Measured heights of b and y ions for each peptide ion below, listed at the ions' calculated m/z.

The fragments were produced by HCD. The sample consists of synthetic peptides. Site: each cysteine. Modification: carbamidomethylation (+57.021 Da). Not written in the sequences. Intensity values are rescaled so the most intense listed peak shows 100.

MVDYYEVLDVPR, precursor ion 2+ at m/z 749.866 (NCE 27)
175.119 3 y1
231.116 30 b2
272.172 30 y2
346.143 57 b3
371.240 27 y3
486.267 25 y4
509.206 12 b4
599.351 42 y5
672.270 5 b5
698.420 39 y6
801.312 9 b6
827.462 69 y7
900.381 4 b7
990.525 80 y8
1013.465 2 b8
1128.492 2 b9
1153.589 34 y9
1268.616 100 y10
1367.684 7 y11

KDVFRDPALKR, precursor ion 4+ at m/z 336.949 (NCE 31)
175.119 81 y1
208.653 4 y3++
244.129 1 b2
244.171 3 y4++
292.698 100 y5++
303.214 53 y2
323.687 3 b5++
367.889 2 y9+++
381.201 17 b6++
406.231 3 y10+++
416.298 75 y3
428.262 3 y7++
429.727 3 b7++
465.246 2 b8++
487.335 75 y4
501.796 54 y8++
551.330 4 y9++
584.388 12 y5
699.415 2 y6
761.394 1 b6

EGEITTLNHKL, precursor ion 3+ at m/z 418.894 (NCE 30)
132.102 49 y1
187.071 15 b2
256.153 3 y4++
260.197 15 y2
312.695 16 y5++
316.114 3 b3
363.219 46 y6++
397.256 17 y3
413.743 100 y7++
470.285 24 y8++
511.299 37 y4
534.806 5 y9++
563.317 36 y10++
624.383 42 y5
725.430 35 y6
826.478 27 y7

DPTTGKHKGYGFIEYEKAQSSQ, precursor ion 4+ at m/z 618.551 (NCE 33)
147.076 100 y1
213.087 11 b2
234.108 22 y2
314.135 9 b3
321.140 4 y3
369.182 3 b7++
415.182 1 b4
430.547 2 b12+++
433.230 5 b8++
449.199 2 y4
470.722 1 y8++
511.256 1 b14+++
520.236 2 y5
543.272 3 b10++
571.783 2 b11++
600.299 4 b6
608.625 1 b16+++
645.317 36 b12++
648.331 10 y6
651.323 3 b17+++
675.002 3 b18+++
701.859 23 b13++
717.688 2 b19+++
720.024 2 y19+++
737.358 3 b7
746.699 2 b20+++
766.381 22 b14++
777.374 9 y7
847.912 8 b15++
865.453 2 b8
912.434 13 b16++
940.437 8 y8
976.481 5 b17++
1069.480 3 y9